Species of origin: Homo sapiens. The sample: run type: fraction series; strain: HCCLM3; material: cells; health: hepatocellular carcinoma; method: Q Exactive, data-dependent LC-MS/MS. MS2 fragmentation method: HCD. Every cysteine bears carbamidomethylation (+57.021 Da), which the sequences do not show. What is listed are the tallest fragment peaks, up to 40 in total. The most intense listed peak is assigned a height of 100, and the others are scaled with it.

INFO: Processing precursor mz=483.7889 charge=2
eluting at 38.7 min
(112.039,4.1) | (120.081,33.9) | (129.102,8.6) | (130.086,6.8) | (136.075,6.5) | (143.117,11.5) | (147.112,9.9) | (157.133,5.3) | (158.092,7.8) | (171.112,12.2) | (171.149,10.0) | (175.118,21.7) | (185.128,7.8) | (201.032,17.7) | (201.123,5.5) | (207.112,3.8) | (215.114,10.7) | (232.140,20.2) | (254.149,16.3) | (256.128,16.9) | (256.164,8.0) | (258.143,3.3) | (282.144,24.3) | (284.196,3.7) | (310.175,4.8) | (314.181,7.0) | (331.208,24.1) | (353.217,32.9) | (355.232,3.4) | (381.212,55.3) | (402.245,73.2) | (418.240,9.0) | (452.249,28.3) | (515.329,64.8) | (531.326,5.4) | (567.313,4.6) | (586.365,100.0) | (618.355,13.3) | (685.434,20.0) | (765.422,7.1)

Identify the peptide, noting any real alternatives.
{"[Gln->pyro-Glu]-QAVVALAVGR": "99%"}

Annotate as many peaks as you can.
112.039 is b1, 143.117 is int AV-CO, 157.133 is int AL-CO, 158.092 is y1-NH3, 171.112 is int AV, 175.118 is y1, 185.128 is int AL, 215.114 is y2-NH3, 232.140 is y2, 254.149 is a3, 256.164 is int ALA, 282.144 is b3, 284.196 is int VAL, 314.181 is y3-NH3, 331.208 is y3, 353.217 is a4, 355.232 is int VALA, 381.212 is b4, 402.245 is y4, 452.249 is b5, 515.329 is y5, 586.365 is y6, 618.355 is b7-H2O, 685.434 is y7

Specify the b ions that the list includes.
b1, b3, b4 and b5.

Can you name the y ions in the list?
y1, y2, y3, y4, y5, y6 and y7.

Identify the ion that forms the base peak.
m/z 586.365 is y6: the last 6 residues (ALAVGR), charge 1+.

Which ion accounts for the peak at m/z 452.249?
m/z 452.249, ion b5, the first 5 residues (QAVVA), charge 1+.